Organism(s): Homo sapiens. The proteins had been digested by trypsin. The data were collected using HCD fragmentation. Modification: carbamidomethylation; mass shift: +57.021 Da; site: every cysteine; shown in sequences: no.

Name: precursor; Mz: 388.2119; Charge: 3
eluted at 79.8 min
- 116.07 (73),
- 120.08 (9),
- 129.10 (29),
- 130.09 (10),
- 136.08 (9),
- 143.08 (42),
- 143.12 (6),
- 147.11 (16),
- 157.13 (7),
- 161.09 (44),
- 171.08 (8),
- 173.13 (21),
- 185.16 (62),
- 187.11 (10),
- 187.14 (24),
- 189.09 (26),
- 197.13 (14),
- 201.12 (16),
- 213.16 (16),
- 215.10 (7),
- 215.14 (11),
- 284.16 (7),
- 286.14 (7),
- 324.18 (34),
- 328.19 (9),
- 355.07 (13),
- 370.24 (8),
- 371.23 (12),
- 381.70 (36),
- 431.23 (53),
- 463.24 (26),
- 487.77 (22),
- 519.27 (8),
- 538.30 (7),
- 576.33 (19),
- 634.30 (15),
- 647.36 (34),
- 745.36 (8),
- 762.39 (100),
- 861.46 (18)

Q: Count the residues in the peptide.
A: The peptide has 10 residues.

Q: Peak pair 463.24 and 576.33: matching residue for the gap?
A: The separation is 113.09, consistent with leucine or isoleucine (L/I) at residue mass 113.08.

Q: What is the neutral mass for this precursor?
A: Computed: 1161.614 Da. Method: (m/z − 1.00728) × 3.

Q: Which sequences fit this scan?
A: STLVDALCRK (very high, 99%)

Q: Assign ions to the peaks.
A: y1 (147.11); y3 (463.24); y4 (576.33); y5 (647.36); y5^2 (324.18); y6 (762.39); y6^2 (381.70); y7 (861.46); y7^2 (431.23); y8^2 (487.77); y9^2 (538.30); b2 (189.09); y1-18 (129.10); y1-17 (130.09); y6-17 (745.36); b2-18 (171.08); b3-18 (284.16); a2 (161.09); internal LV-28 (185.16); internal VD-28 (187.11); internal TL-28 (187.14); internal TL-18 (197.13); internal LV (213.16); internal VD (215.10); internal TL (215.14); internal VDA (286.14); internal LVD (328.19)